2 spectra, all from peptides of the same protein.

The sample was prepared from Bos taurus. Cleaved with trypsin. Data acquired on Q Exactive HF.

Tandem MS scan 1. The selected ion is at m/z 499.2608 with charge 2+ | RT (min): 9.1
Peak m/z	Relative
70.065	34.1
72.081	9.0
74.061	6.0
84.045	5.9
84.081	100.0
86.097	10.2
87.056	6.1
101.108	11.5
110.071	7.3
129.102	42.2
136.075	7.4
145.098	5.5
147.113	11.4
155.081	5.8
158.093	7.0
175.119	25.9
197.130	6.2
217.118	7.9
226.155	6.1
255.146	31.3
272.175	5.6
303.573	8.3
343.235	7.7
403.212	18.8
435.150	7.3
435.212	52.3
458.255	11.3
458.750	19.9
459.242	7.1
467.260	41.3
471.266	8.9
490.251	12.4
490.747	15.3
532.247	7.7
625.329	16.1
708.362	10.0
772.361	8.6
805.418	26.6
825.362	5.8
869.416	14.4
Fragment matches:
* 70.065 = Imm-P
* 72.081 = Imm-V
* 74.061 = Imm-T
* 84.081 = Imm-K-NH3
* 101.108 = a1+
* 136.075 = Imm-Y
* 158.093 = y1-NH3+
* 175.119 = y1+
* 226.155 = b2+
* 403.212 = y7-CH4SO++
* 435.212 = y7++
* 467.260 = p-CH4SO++
* 490.251 = p-H2O++
* 490.747 = p-NH3++
* 625.329 = y5+
* 708.362 = y6-CH4SO+
* 772.361 = y6+
* 805.418 = y7-CH4SO+
* 869.416 = y7+
Possible identities: {"KPM[Oxidation]TSYVR": "98%"}

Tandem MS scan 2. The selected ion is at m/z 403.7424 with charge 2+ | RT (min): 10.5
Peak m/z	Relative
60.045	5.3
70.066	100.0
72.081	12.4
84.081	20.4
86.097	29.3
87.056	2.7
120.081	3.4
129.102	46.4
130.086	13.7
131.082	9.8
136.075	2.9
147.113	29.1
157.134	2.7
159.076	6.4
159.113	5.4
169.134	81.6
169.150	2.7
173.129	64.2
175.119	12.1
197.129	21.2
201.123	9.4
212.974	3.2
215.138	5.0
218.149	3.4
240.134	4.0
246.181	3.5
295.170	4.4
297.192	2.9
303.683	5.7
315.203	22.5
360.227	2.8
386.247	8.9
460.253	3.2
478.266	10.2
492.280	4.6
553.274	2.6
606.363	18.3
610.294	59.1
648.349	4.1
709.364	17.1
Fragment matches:
* 60.045 = a1+
* 70.066 = Imm-P
* 84.081 = Imm-K-NH3
* 86.097 = Imm-L/I
* 129.102 = y1-H2O+
* 130.086 = y1-NH3+
* 136.075 = Imm-Y
* 147.113 = y1+
* 173.129 = a2+
* 201.123 = b2+
* 218.149 = y2+
* 295.170 = b5++
* 297.192 = y3-H2O+
* 303.683 = y5++
* 315.203 = y3+
* 360.227 = y6++
* 460.253 = y4-H2O+
* 478.266 = y4+
* 492.280 = b4+
* 606.363 = y5+
Possible identities: {"SIKYPAK": "99%"}

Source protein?
Transcription factor A, mitochondrial (TFAM, Q0II87).

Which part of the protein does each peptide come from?
KPMTSYVR (52-59), SIKYPAK (234-240).

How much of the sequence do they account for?
Coverage 6% (15/246 residues).